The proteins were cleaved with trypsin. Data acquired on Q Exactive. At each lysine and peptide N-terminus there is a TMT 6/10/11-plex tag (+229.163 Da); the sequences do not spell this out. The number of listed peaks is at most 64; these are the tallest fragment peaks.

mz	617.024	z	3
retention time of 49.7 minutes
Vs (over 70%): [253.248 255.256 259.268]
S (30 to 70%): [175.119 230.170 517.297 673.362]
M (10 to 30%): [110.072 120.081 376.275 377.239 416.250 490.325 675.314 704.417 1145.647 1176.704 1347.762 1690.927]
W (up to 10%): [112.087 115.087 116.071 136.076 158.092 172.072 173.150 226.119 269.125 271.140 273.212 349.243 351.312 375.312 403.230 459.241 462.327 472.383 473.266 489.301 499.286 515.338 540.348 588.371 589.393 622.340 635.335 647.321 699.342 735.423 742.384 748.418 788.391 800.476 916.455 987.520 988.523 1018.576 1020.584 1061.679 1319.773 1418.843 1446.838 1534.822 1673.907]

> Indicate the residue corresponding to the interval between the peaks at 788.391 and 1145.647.
The separation is 357.256, consistent with lysine (K) with a TMT 6/10/11-plex tag at residue mass 357.258.

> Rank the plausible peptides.
FLVDKDGQVVDR (prob. 99%)

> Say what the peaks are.
| m/z | ion |
|---|---|
| 112.087 | imm. R-NH3 |
| 120.081 | imm. F |
| 158.092 | y1-NH3 |
| 175.119 | y1 |
| 230.170 | whole tag |
| 349.243 | a1 |
| 377.239 | b1 |
| 462.327 | a2 |
| 490.325 | b2 |
| 589.393 | b3 |
| 673.362 | y6 |
| 704.417 | b4 |
| 788.391 | y7 |
| 1061.679 | b5 |
| 1145.647 | y8 |
| 1176.704 | b6 |

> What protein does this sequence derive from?
Glutathione peroxidase (KIW84_070886, A0A9D4VI11, Pisum sativum), residues 138 to 149.

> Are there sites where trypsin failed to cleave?
The count is 1, after K5.

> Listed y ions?
y1, y6, y7 and y8.

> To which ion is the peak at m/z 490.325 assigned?
You are looking at b2 at m/z 490.325, which corresponds to the first 2 residues (FL), charge 1+.